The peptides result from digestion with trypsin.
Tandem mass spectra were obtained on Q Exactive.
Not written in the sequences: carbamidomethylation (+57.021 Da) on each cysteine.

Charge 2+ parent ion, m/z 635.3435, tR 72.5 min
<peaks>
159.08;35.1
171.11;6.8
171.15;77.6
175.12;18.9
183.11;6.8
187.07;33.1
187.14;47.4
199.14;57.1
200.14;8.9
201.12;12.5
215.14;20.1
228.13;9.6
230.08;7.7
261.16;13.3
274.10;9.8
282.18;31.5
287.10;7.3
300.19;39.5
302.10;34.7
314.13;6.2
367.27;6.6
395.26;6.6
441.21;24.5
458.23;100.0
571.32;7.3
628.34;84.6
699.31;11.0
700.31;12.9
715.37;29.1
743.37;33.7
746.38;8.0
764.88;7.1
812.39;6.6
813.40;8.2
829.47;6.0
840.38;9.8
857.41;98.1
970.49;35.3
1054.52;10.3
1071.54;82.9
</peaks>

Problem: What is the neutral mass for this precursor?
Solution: (m/z − 1.00728) × 2 = 1268.672 Da.

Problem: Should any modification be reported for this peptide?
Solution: Modifications to report: none.

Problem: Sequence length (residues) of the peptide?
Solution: Residue count: 12.

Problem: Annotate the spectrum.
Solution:
- 175.12: y1 +R
- 458.23: y4 +PGE
- 628.34: y6 +GL
- 743.37: y7 +D
- 857.41: y8 +N
- 970.49: y9 +L
- 1071.54: y10 +T
- 199.14: b2 +VV
- 300.19: b3 +T
- 441.21: y4-NH3
- 840.38: y8-NH3
- 1054.52: y10-NH3
- 282.18: b3-H2O
- 395.26: b4-H2O
- 171.15: a2
- 159.08: int(GE-CO)
- 171.11: int(GL)
- 183.11: int(VT-H2O)
- 187.07: int(GE)
- 187.14: int(TL-CO)
- 200.14: int(LN-CO)
- 201.12: int(VT)
- 215.14: int(TL)
- 228.13: int(LN)
- 230.08: int(ND)
- 287.10: int(NDG)

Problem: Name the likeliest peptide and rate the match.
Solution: VVTLNDGLPGER
Estimated confidence: 99%

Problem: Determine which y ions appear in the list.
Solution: y1, y4, y6, y7, y8, y9 and y10.

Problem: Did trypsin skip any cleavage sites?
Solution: No, none.

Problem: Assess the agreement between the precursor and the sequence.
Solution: From the calculated m/z, 635.3435, an error of 0.0 ppm follows.

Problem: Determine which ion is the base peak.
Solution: Ion: y4. m/z: 458.23. Corresponds to the last 4 residues (PGER), charge 1+.